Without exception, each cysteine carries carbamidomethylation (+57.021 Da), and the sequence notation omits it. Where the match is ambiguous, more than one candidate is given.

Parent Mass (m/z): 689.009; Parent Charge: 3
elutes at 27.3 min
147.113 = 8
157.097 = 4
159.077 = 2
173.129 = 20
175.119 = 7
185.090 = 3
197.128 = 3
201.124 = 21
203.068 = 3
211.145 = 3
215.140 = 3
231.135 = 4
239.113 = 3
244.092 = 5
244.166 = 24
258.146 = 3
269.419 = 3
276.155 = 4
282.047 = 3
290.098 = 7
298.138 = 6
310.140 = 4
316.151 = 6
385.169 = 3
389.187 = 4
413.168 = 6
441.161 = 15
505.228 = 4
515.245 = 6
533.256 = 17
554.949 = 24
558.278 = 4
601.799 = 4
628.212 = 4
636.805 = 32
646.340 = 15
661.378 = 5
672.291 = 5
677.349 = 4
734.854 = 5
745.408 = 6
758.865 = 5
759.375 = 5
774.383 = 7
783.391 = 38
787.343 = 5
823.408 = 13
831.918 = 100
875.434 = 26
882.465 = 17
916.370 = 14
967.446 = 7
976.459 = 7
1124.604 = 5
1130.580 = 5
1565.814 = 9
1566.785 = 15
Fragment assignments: {"147.113": "y1", "276.155": "y2", "533.256": "y4", "646.340": "y5", "745.408": "y6", "882.465": "y7", "1124.604": "y9", "677.349": "y11++", "783.391": "y13++", "831.918": "y14++", "875.434": "y15++", "976.459": "y17++", "201.124": "b2", "316.151": "b3", "258.146": "y2-H2O", "515.245": "y4-H2O", "774.383": "y13-H2O++", "823.408": "y14-NH3++", "298.138": "b3-H2O", "385.169": "b4-H2O", "173.129": "a2", "157.097": "internal-SP-CO", "185.090": "internal-SP", "203.068": "internal-SD", "290.098": "internal-SDS", "310.140": "internal-PPD"}
Sequences that fit:
1) ISDSPPDTQEIHVIEQEK [near certain]
PTMs: none; Matched intensity: 60%; Organism: Homo sapiens; Neutral mass: 2064.005 Da

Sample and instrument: The sample was obtained from Homo sapiens. Sample details: run type: fraction series; strain: Hep3B; material: cells; health: hepatocellular carcinoma; method: Q Exactive, data-dependent LC-MS/MS; fraction: fraction 19. Fragmented by HCD.